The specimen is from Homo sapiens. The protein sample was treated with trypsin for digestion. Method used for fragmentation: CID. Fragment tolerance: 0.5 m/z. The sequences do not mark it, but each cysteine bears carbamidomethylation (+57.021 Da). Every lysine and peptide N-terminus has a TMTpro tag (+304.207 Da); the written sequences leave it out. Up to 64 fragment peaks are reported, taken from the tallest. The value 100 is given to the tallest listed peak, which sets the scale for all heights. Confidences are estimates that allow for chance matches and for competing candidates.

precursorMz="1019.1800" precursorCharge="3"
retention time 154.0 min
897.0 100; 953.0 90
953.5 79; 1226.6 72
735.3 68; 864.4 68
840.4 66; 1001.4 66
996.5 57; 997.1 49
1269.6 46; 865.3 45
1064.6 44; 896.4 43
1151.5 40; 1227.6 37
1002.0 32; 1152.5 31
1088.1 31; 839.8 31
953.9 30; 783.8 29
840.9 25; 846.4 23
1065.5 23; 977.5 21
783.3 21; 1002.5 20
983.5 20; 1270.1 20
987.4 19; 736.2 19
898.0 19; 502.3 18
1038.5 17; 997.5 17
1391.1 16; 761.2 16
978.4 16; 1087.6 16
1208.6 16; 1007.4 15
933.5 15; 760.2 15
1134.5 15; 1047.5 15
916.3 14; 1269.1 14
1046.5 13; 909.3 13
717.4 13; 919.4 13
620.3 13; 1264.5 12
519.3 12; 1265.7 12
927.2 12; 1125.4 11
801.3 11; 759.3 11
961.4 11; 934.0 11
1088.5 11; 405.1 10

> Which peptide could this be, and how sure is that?
ISGESMESTPELLLISSLEDTNETR
Confidence in the match: 0.99
Other possibilities: n/a

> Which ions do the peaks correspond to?
405.1 y3; 519.3 y4; 620.3 y5; 735.3 y6; 864.4 y7; 977.5 y8; 1064.6 y9; 1151.5 y10; 1264.5 y11; 909.3 b6; 1038.5 b7; 1125.4 b8; 1226.6 b9; 783.3 b12++; 840.4 b13++; 896.4 b14++; 953.0 b15++; 996.5 b16++; 1269.6 b21++; 502.3 y4-NH3; 717.4 y6-H2O; 846.4 y7-H2O; 1046.5 y9-H2O; 1134.5 y10-NH3; 1208.6 b9-H2O; 1087.6 b18-H2O++; 736.2 y6 iso1; 865.3 y7 iso1; 978.4 y8 iso1; 1065.5 y9 iso1; 1152.5 y10 iso1; 1227.6 b9 iso1; 1265.7 y11 iso1

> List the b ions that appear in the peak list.
b6, b7, b8, b9, b12, b13, b14, b15, b16 and b21.

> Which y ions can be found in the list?
y3, y4, y5, y6, y7, y8, y9, y10 and y11.

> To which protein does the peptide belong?
C-myc promoter-binding protein (DENND4A, Q7Z401), residues 978 to 1002.